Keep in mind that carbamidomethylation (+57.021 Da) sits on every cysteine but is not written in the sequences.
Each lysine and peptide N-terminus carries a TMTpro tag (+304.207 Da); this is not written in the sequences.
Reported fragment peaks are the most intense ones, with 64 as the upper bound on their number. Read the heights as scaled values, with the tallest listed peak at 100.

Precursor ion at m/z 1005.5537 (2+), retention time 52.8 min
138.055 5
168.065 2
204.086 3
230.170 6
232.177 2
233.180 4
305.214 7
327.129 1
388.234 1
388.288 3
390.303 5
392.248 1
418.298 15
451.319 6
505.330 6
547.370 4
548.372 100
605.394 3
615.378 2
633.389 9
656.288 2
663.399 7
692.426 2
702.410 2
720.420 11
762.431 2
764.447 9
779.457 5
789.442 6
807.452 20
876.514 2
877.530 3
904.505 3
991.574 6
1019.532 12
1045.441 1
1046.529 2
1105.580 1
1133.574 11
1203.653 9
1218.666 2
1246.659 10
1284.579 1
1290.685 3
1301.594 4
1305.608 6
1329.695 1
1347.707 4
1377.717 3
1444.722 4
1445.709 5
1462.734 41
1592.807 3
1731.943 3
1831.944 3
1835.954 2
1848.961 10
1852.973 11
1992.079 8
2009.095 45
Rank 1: LSQSSPDNITDPK (near certain, 99%)
Mods: only the fixed ones; Formula: C74[13C]14H146N18[15N]4O30; Share of listed intensity explained: 73%; Cleavages seen: 12 of 12; Species: Rattus norvegicus; Order not shown by the fragments: none
Annotated peaks:
305.214  whole tag
327.129  int. PDN
390.303  a1
418.298  b1
451.319  y1
505.330  b2
548.372  y2
605.394  a3
615.378  b3-H2O
633.389  b3
656.288  int. PDNITD
663.399  y3
692.426  a4
702.410  b4-H2O
720.420  b4
764.447  y4
779.457  a5
789.442  b5-H2O
807.452  b5
876.514  a6
877.530  y5
904.505  b6
991.574  y6
1019.532  b7
1105.580  a8
1133.574  b8
1203.653  y8
1218.666  a9
1246.659  b9
1290.685  y9
1329.695  b10-H2O
1347.707  b10
1377.717  y10
1444.722  b11-H2O
1445.709  b11-NH3
1462.734  b11
1592.807  y12

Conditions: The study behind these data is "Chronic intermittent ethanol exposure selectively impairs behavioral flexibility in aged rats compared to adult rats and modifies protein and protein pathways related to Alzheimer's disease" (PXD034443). The sample is from Rattus norvegicus. Peptides were produced with trypsin as the protease. Instrument = Q Exactive HF.